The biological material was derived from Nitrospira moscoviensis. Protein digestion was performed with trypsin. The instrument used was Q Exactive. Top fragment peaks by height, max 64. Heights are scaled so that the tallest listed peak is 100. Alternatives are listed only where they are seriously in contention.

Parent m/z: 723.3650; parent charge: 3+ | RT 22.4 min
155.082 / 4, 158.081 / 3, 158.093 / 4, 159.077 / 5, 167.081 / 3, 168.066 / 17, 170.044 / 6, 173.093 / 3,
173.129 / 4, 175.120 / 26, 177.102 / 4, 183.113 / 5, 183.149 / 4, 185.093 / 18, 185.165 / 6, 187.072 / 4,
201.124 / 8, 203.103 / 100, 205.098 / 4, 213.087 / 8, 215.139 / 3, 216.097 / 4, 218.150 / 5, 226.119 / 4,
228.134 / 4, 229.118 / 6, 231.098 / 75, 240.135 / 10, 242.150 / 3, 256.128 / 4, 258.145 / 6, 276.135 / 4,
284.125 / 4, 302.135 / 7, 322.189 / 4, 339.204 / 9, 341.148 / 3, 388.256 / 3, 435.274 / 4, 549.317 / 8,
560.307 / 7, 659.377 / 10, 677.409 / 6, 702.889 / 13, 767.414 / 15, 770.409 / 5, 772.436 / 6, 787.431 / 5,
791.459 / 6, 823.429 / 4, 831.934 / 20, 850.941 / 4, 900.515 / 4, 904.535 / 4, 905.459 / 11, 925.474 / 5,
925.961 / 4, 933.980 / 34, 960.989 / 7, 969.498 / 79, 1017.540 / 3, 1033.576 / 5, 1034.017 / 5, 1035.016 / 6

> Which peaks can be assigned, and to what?
y1: 175.120
y2: 322.189
y3: 435.274
y4: 549.317
y5: 677.409
y5²⁺: 339.204
y6: 791.459
y7: 904.535
y8: 1033.576
y10²⁺: 659.377
y11²⁺: 702.889
y12²⁺: 767.414
y13²⁺: 831.934
y14²⁺: 905.459
y15²⁺: 933.980
y16²⁺: 969.498
y17²⁺: 1034.017
b2: 231.098
b3: 302.135
y1-NH3: 158.093
y13-NH3²⁺: 823.429
y15-NH3²⁺: 925.474
y16-NH3²⁺: 960.989
b2-H2O: 213.087
b3-H2O: 284.125
b4-H2O: 341.148
a2: 203.103
GF-CO internal: 177.102
GF internal: 205.098
SQ internal: 216.097
IN internal: 228.134
AGF internal: 276.135

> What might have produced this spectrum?
TEAGFEESQREINKNLFR - 99%